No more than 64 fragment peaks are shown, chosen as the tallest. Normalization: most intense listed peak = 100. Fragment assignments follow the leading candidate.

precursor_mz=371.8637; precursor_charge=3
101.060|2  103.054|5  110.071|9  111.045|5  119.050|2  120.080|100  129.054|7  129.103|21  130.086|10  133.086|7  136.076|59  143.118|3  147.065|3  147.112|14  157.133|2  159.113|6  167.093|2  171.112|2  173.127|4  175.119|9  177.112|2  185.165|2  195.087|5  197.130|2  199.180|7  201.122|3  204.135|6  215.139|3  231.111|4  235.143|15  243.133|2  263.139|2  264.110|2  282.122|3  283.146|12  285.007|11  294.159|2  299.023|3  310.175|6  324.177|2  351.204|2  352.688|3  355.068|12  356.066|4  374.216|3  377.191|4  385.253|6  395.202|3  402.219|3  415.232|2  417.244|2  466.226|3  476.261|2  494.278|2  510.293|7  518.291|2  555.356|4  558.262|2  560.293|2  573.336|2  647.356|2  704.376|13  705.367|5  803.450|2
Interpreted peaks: 147.112 y1; 310.175 y2; 510.293 y4; 647.356 y5; 324.177 y5^2; 704.376 y6; 352.688 y6^2; 803.450 y7; 402.219 y7^2; 129.103 y1-H2O; 130.086 y1-NH3; 283.146 a2; 167.093 GH-CO internal; 173.127 SI-CO internal; 195.087 GH internal; 201.122 SI internal; 235.143 YV-CO internal; 263.139 YV internal; 395.202 GHSI internal; 110.071 imm(H); 120.080 imm(F); 136.076 imm(Y)
Sequence: FYVGHSIYK
P(correct): 99%
Modified residues: none | Chemical formula: C55H76N12O13 | Calculated mass: 1112.5655 Da | Precursor error: +3.4 ppm | Explained intensity: 65% | Backbone bonds with an ion: 6 of 8 | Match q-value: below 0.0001 | Neutral mass: 1112.569 Da

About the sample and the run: Sample: Arabidopsis thaliana. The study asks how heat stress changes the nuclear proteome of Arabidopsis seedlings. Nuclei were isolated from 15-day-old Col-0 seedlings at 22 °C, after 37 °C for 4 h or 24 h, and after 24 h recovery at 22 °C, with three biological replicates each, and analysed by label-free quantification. Percoll-gradient nuclei isolation from seedlings; nuclear proteins stacked in SDS-PAGE gel, in-gel trypsin digestion; nanoAcquity nanoLC coupled to Q Exactive Plus, data-dependent acquisition, label-free XIC quantification (Proline). Sample conditions: strain: Col-0; material: seedling nuclei; time: 15-day-old seedlings; medium: MS medium with 1% sucrose; extract: nuclear protein extract. Proteolysis: trypsin. Instrument | Q Exactive Plus.